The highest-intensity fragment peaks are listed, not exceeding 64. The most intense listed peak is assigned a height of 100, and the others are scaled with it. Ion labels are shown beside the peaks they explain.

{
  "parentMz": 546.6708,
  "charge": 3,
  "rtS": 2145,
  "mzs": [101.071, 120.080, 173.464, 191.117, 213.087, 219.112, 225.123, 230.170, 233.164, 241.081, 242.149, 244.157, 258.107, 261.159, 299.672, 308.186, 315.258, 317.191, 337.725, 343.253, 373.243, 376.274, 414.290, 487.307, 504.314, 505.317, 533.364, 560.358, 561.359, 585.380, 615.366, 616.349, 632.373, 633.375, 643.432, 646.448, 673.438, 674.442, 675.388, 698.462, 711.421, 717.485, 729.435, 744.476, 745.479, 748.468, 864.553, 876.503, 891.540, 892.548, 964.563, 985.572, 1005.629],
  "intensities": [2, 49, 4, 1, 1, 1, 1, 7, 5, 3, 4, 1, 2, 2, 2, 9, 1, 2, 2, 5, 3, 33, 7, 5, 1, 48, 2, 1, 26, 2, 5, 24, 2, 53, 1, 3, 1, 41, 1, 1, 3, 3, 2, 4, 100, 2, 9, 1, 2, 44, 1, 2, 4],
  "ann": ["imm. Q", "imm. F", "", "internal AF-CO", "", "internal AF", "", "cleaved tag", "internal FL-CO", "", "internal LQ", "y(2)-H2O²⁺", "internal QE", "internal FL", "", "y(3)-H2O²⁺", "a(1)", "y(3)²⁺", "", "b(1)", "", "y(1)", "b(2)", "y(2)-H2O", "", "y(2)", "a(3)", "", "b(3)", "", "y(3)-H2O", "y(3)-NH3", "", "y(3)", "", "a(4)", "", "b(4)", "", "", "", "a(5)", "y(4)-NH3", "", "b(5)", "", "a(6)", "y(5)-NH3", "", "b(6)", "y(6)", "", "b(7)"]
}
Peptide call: [TMT6plex]-IAFLAFLQEK[TMT6plex] (near certain)
PTMs: a TMT 6/10/11-plex tag on the N-terminus and a TMT 6/10/11-plex tag on K10 | Chemical formula: C74[13C]8H130N14[15N]2O18 | Cleavages seen: 9 of 9 | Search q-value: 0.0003 | Measured neutral mass: 1636.991 Da | Residues the ladder does not order: none

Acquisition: The sample analysed here came from Thermochaetoides thermophila. Experimental condition: strain: CGMCC 3.17990; material: mycelium; medium: CCM medium; time: 3 days growth; temperature: 30, 50 and 55 °C mixed in one TMT set; fraction: 13. The peptides come from proteins digested with trypsin. Precursors were fragmented using HCD; instrument: Q Exactive Plus.